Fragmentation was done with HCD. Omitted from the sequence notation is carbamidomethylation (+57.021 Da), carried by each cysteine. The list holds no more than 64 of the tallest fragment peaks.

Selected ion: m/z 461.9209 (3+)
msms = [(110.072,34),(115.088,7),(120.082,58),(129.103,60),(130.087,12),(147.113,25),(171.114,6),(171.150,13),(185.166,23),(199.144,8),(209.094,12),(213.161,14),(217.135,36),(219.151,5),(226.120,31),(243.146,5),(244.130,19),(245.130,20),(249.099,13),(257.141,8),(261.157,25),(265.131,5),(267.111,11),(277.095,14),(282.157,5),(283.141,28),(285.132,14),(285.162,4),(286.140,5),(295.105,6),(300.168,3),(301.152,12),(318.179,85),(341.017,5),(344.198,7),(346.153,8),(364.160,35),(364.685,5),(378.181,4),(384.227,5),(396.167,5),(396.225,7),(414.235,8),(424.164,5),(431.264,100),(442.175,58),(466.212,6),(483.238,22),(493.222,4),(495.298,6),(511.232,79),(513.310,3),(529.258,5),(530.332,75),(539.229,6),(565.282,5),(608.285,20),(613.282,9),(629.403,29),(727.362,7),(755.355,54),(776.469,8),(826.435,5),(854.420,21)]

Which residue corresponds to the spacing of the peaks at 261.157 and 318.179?
Between the peaks lies a gap of 57.022, matching glycine (G), for which the residue mass is 57.021.

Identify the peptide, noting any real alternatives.
- PEHFPFVVLGNK (0.99)

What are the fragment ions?
  147.113 y1
  261.157 y2
  318.179 y3
  431.264 y4
  530.332 y5
  629.403 y6
  776.469 y7
  364.160 b3
  511.232 b4
  608.285 b5
  755.355 b6
  378.181 b6++
  854.420 b7
  129.103 y1-H2O
  130.087 y1-NH3
  243.146 y2-H2O
  244.130 y2-NH3
  300.168 y3-H2O
  301.152 y3-NH3
  414.235 y4-NH3
  513.310 y5-NH3
  209.094 b2-H2O
  346.153 b3-H2O
  493.222 b4-H2O
  483.238 a4
  727.362 a6
  171.114 internal LG
  171.150 internal VV-CO
  185.166 internal VL-CO
  199.144 internal VV
  213.161 internal VL
  217.135 internal FP-CO
  245.130 internal FP
  249.099 internal EH-H2O
  267.111 internal EH
  344.198 internal PFV
  384.227 internal VLGN
  529.258 internal HFPF
  110.072 Imm-H
  120.082 Imm-F

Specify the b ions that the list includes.
b3, b4, b5, b6 and b7.

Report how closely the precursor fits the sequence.
Against the calculated m/z of 461.9188, the error is +4.5 ppm.

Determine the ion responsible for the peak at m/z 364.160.
Assignment for m/z 364.160: b3, i.e. the first 3 residues (PEH), charge 1+.

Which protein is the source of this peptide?
Ras-related protein Rab-9B (RAB9B, Q9NP90), residues 114 to 125.